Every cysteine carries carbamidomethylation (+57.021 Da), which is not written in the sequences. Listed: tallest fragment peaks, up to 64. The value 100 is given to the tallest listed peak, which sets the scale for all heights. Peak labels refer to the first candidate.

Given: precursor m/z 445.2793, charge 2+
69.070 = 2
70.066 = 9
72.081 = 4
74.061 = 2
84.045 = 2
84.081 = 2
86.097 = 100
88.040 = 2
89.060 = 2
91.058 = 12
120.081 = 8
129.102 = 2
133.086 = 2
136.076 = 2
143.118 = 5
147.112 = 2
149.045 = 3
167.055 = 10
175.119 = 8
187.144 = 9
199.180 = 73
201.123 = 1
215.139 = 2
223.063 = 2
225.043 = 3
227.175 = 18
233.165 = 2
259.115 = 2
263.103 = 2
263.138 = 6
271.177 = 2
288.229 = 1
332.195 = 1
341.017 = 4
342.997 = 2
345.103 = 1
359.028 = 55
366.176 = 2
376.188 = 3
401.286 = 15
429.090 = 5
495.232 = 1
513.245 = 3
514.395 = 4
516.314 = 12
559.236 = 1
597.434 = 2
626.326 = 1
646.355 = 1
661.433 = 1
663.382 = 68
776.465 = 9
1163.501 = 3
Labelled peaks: 175.119 (y1 +R) | 401.286 (y3 +LL) | 516.314 (y4 +D) | 663.382 (y5 +F) | 332.195 (y5++) | 776.465 (y6 +I) | 227.175 (b2 +II) | 271.177 (y2-NH3) | 646.355 (y5-NH3) | 199.180 (a2) | 263.103 (internal FD) | 376.188 (internal IFD) | 86.097 (L/I immonium) | 88.040 (D immonium) | 120.081 (F immonium)
Proposed sequence: IIFDLLR
Match confidence: 98%
Could also be: n/a
PTMs: none; Elemental formula: C43H72N10O10; Theoretical neutral mass: 888.5433 Da; Mass error: +0.9 ppm; Bond coverage: 5 of 6; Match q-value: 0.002

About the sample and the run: The sample was sourced from Arabidopsis thaliana. Conditions of this sample: strain: Col-0; material: root; treatment: biotin 150 µM, 1 h; extract: streptavidin pull-down of biotinylated proteins. The proteins were cleaved with trypsin. Acquisition instrument: Q Exactive HF. Fragment m/z values are singly charged equivalents where a charge could be assigned, and as recorded otherwise.